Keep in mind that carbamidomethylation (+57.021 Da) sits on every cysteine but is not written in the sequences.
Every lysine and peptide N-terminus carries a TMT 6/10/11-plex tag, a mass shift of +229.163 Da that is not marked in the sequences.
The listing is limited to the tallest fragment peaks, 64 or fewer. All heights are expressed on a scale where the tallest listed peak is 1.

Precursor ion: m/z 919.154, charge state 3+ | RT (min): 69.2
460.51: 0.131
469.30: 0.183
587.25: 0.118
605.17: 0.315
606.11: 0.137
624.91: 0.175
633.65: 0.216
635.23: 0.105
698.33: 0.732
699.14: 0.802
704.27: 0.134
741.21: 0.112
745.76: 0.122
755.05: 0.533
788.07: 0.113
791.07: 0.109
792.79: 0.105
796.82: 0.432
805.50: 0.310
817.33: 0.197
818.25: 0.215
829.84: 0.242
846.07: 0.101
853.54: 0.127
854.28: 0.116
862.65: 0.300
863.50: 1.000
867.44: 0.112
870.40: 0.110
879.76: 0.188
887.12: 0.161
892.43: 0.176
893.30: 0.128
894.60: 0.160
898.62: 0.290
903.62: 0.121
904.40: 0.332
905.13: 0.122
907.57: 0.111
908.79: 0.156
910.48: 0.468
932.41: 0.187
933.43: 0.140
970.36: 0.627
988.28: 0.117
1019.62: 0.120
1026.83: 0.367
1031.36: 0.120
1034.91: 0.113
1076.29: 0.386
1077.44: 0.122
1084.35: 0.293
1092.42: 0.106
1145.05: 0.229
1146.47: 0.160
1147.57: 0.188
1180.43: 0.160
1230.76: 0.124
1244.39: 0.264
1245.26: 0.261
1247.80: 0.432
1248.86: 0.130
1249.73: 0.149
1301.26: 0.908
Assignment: LQVEHTVTEEITDVDLVHAQIH, high, 99%
Modified residues: only the fixed ones
Elemental formula: C118[13C]4H196N31[15N]O40
Organism: Homo sapiens
Precursor neutral mass: 2754.440 Da
Cleavage: one end was not made by the enzyme
Residues whose order the peaks leave open: L1-E4, H5-T6, V7-E10, H18-Q20, I21-H22
Fragment annotation: b4 699.14; b10 2+ 698.33; b15 2+ 970.36; b11 2+ 755.05; b17 2+ 1076.29; b16 2+ 1026.83; y5 605.17; b12 2+ 805.50; b20 2+ 1244.39; y7 817.33; y8 932.41; b6 2+ 469.30; y10 1146.47; y8 13C 933.43; y5 13C 606.11; y6 704.27; y13 2+ or b11-H2O 2+ 745.76; y9 1031.36; y5-H2O 587.25

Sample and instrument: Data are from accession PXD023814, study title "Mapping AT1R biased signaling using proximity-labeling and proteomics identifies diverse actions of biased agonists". The sample material stems from Homo sapiens. Proteolysis: trypsin. Fragmentation by CID. The fragment scans are low resolution (about ±0.5 m/z).